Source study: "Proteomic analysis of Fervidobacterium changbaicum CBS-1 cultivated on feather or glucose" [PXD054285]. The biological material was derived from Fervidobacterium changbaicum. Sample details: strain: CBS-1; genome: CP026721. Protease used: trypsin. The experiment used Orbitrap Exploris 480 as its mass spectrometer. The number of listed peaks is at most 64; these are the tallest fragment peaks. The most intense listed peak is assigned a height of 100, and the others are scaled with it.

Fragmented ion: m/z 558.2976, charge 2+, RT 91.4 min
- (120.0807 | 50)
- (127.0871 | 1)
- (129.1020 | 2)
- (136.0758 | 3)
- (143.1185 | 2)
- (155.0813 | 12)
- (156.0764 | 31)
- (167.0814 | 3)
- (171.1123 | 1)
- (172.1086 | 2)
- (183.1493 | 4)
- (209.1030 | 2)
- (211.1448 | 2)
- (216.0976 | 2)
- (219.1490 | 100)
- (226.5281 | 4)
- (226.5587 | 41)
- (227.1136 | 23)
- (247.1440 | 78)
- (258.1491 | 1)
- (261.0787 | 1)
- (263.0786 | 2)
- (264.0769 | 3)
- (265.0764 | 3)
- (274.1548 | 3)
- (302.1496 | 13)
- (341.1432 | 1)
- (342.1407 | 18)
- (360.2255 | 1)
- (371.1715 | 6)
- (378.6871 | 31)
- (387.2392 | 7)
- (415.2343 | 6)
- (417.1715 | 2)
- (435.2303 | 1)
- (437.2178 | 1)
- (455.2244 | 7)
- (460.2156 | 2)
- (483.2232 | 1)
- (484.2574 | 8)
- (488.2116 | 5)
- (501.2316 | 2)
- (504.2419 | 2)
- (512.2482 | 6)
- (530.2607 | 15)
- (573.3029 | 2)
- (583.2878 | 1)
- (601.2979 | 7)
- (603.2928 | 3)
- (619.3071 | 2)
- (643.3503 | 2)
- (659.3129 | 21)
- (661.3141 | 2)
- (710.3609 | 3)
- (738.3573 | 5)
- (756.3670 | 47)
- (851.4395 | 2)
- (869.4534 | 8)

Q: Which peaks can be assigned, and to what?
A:
156.08  y(1) +H
227.11  y(2) +A
342.14  y(3) +D
455.22  y(4) +I
659.31  y(6) +GF
756.37  y(7) +P
378.69  y(7)(2+)
869.45  y(8) +L
435.23  y(8)(2+)
247.14  b(2) +FV
360.23  b(3) +L
209.10  y(2)-H2O
437.22  y(4)-H2O
738.36  y(7)-H2O
851.44  y(8)-H2O
219.15  a(2)
127.09  internal-PG-CO
155.08  internal-PG
183.15  internal-LP-CO
211.14  internal-LP
302.15  internal-PGF
415.23  internal-LPGF
530.26  internal-PGFID
601.30  internal-PGFIDA
120.08  imm(F)

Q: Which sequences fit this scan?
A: FVLPGFIDAH, near certain, 99%

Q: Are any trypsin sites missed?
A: No site was missed.

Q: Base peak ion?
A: Peak at m/z 219.1490, assigned a(2): the first 2 residues (FV), charge 1+, minus CO.

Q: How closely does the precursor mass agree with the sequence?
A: m/z calculated: 558.2978. Resulting error: -0.4 ppm.